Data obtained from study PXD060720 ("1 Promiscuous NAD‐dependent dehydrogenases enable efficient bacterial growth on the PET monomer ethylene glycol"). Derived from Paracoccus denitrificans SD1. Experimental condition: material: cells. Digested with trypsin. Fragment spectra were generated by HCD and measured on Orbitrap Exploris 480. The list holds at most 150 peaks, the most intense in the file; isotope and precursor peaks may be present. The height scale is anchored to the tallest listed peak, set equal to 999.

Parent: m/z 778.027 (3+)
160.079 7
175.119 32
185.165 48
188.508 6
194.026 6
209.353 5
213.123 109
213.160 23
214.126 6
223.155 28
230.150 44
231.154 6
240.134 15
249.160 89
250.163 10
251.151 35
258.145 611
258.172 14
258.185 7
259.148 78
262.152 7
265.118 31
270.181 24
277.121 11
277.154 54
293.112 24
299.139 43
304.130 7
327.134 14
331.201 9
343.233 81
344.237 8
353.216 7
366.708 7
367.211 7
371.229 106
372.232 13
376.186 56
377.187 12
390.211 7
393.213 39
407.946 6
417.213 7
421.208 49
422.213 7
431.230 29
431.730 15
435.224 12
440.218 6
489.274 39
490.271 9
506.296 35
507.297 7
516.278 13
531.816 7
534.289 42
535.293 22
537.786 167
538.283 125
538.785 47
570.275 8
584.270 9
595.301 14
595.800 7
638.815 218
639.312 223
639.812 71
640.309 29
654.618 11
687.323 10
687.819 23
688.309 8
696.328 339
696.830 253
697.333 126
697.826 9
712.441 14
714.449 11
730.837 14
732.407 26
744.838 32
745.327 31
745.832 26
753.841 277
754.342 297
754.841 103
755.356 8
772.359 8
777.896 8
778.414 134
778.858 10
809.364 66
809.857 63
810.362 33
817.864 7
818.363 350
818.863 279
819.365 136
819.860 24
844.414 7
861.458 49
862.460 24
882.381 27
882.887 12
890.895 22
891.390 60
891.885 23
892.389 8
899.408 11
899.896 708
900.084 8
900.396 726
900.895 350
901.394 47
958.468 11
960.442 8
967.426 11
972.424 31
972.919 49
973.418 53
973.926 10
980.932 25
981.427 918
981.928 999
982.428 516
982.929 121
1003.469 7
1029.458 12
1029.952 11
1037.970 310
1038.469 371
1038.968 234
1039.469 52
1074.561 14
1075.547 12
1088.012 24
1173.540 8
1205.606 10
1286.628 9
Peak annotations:
| m/z | ion |
|---|---|
| 175.119 | y1 |
| 185.165 | internal VI-CO |
| 213.160 | internal VI |
| 230.150 | a3 |
| 231.154 | a3 iso1 |
| 240.134 | b3-H2O |
| 249.160 | internal IY-CO |
| 250.163 | internal IY-CO iso1 |
| 258.145 | b3 |
| 259.148 | b3 iso1 |
| 262.152 | y2 |
| 265.118 | internal YE-CO |
| 270.181 | internal GVI |
| 277.154 | internal IY |
| 293.112 | internal YE |
| 299.139 | internal YY-CO |
| 327.134 | internal YY |
| 343.233 | a4 |
| 344.237 | a4 iso1 |
| 353.216 | b4-H2O |
| 366.708 | y6++ |
| 371.229 | b4 |
| 372.232 | b4 iso1 |
| 390.211 | y3 |
| 431.230 | y7++ |
| 431.730 | y7++ iso1 |
| 440.218 | internal IYY |
| 489.274 | y4 |
| 506.296 | a5 |
| 507.297 | a5 iso1 |
| 516.278 | b5-H2O |
| 534.289 | b5 |
| 535.293 | b5 iso1 |
| 537.786 | y9++ |
| 538.283 | y9++ iso1 |
| 538.785 | y9++ iso2 |
| 595.301 | y10++ |
| 595.800 | y10++ iso1 |
| 638.815 | y11++ |
| 639.312 | y11++ iso1 |
| 639.812 | y11++ iso2 |
| 640.309 | y11++ iso3 |
| 687.323 | y12-H2O++ |
| 687.819 | y12-NH3++ |
| 696.328 | y12++ |
| 696.830 | y12++ iso1 |
| 697.333 | y12++ iso2 |
| 732.407 | y6 |
| 744.838 | y13-H2O++ |
| 745.327 | y13-NH3++ |
| 745.832 | y13-NH3++ iso1 |
| 753.841 | y13++ |
| 754.342 | y13++ iso1 |
| 754.841 | y13++ iso2 |
| 772.359 | precursor-NH3+++ |
| 809.364 | y14-H2O++ |
| 818.363 | y14++ |
| 818.863 | y14++ iso1 |
| 819.365 | y14++ iso2 |
| 819.860 | y14++ iso3 |
| 861.458 | y7 |
| 862.460 | y7 iso1 |
| 890.895 | y15-H2O++ |
| 891.390 | y15-NH3++ |
| 891.885 | y15-NH3++ iso1 |
| 892.389 | y15-NH3++ iso2 |
| 899.896 | y15++ |
| 900.396 | y15++ iso1 |
| 900.895 | y15++ iso2 |
| 901.394 | y15++ iso3 |
| 958.468 | y8-NH3 |
| 972.424 | y16-H2O++ |
| 972.919 | y16-NH3++ |
| 973.418 | y16-NH3++ iso1 |
| 973.926 | y16-NH3++ iso2 |
| 981.427 | y16++ |
| 981.928 | y16++ iso1 |
| 982.428 | y16++ iso2 |
| 982.929 | y16++ iso3 |
| 1029.458 | y17-NH3++ |
| 1029.952 | y17-NH3++ iso1 |
| 1037.970 | y17++ |
| 1038.469 | y17++ iso1 |
| 1038.968 | y17++ iso2 |
| 1039.469 | y17++ iso3 |
| 1074.561 | y9 |
Possible identities:
- TGVIYYEN(deam)DSDVNESRVQSR - 99%
Matched intensity: 91%; Backbone bonds with an ion: 15 of 19; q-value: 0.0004; Protein match: Outer membrane porin (Pden_2763, A1B5Q3); Protein positions: 76-95; Observed mass: 2331.059 Da; Residues whose order the peaks leave open: T1-V3, V12-N13, S15-R16